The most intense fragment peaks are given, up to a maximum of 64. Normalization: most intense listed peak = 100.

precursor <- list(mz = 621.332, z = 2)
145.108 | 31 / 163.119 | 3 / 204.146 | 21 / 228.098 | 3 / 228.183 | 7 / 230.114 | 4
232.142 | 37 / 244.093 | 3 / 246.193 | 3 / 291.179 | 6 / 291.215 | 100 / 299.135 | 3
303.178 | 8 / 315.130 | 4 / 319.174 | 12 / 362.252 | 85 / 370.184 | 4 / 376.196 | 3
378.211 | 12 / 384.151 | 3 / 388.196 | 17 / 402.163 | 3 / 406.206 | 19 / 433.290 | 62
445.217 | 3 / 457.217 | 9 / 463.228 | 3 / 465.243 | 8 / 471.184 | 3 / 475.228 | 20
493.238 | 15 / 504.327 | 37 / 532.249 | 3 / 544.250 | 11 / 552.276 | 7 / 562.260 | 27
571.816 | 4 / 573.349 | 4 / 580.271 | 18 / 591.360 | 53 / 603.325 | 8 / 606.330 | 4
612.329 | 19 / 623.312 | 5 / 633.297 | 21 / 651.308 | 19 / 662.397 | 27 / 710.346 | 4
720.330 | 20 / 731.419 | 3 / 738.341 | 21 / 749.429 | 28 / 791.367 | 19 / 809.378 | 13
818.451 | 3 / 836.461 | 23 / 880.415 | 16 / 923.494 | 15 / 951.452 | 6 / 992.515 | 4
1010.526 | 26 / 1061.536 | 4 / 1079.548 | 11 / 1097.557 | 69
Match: [iTRAQ4plex]-SSSSSASAAAK[iTRAQ4plex]
How sure: 0.99
Theoretical neutral mass: 1240.6503 Da; Explained intensity: 83%; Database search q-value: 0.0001; Protein: Hydroxyacyl-coenzyme A dehydrogenase, mitochondrial (Hadh, Q61425); Taxon: Mus musculus; Measured neutral mass: 1240.649 Da; Peptide ends: one end was not made by the enzyme; Residues whose order the peaks leave open: none
Peak assignments: 291.22 [y1] | 362.25 [y2] | 433.29 [y3] | 591.36 [y5] | 232.14 [b1] | 504.33 [y4] | 145.11 [intact tag] | 749.43 [y7] | 662.40 [y6] | 562.26 [b5-H2O] | 1010.53 [y10] | 836.46 [y8] | 738.34 [b7] | 633.30 [b6-H2O] | 204.15 [a1] | 720.33 [b7-H2O] | 475.23 [b4-H2O] | 791.37 [b8-H2O] | 651.31 [b6] | 406.21 [b3] | 612.33 [precursor-H2O^2+] | 580.27 [b5] | 388.20 [b3-H2O] | 880.42 [b9] | 493.24 [b4] | 923.49 [y9] | 809.38 [b8] | 378.21 [a3] | 319.17 [b2] | 465.24 [a4] | 552.28 [a5] | 291.18 [a2] | 951.45 [b10] | 623.31 [a6] | 710.35 [a7] | 573.35 [y5-H2O] | 992.52 [y10-H2O] | 230.11 [ASA internal] | 731.42 [y7-H2O] | 818.45 [y8-H2O]

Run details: The sample was prepared from Mus musculus. Proteolytic enzyme: trypsin. Instrument = Q Exactive.